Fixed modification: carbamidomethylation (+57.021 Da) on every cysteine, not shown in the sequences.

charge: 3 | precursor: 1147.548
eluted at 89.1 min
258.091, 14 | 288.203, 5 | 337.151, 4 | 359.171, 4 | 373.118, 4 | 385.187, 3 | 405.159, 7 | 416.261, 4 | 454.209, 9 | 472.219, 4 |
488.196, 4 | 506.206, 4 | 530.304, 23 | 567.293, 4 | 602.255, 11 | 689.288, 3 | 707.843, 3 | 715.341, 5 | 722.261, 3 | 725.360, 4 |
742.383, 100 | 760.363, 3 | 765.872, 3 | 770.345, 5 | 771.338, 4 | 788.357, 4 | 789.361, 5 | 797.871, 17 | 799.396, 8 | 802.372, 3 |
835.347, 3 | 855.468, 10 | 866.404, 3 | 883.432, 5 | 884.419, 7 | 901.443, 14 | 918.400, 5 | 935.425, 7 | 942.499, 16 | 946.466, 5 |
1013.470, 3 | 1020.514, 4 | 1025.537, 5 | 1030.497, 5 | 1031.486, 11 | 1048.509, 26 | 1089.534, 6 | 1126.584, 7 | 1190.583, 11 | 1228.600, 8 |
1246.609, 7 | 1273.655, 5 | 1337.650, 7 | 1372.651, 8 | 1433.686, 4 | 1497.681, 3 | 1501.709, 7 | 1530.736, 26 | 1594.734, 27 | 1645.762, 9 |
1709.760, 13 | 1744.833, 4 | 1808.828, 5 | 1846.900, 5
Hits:
- LPFNNESVFPTWSIVDPCFTM(+15.99)SLPDNQIR (99%)
Modified residues: oxidation on M21; Chemical formula: C155H230N38O47S2; Share of listed intensity explained: 85%; Bond coverage: 18 of 28
Annotation: internal PC 258.09 | y2 288.20 | internal PFN 359.17 | internal DPC 373.12 | internal PTW 385.19 | internal PCF 405.16 | y3 416.26 | internal PTWS 472.22 | internal PCFT 506.21 | y4 530.30 | internal PFNNE 602.26 | internal PFNNES 689.29 | b6 715.34 | y6-NH3 725.36 | y6 742.38 | y13-CH4SO++ 765.87 | y13-NH3++ 789.36 | y13++ 797.87 | b7 802.37 | y7 855.47 | b8-H2O 883.43 | b8-NH3 884.42 | b8 901.44 | y8 942.50 | a9 1020.51 | y9-CH4SO 1025.54 | b9-H2O 1030.50 | b9-NH3 1031.49 | b9 1048.51 | y9 1089.53 | y10-CH4SO 1126.58 | y10 1190.58 | b11-H2O 1228.60 | b11 1246.61 | y11-CH4SO 1273.66 | y11 1337.65 | y12-CH4SO 1433.69 | y12 1497.68 | b13-H2O 1501.71 | y13-CH4SO 1530.74 | y13 1594.73 | y14-CH4SO 1645.76 | y14 1709.76 | y15-CH4SO 1744.83 | y15 1808.83 | b16 1846.90

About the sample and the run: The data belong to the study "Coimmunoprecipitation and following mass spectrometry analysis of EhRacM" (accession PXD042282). organism=Entamoeba histolytica HM-1:IMSS. Conditions of this sample: strain: HM-1:IMSS; material: trophozoites; genotype: empty vector (pEhEx-HA mock); treatment: DSP crosslinking; medium: BIS medium; extract: anti-HA co-immunoprecipitation eluate. The enzyme used for digestion was trypsin. What were the spectra measured on? Orbitrap Fusion Lumos.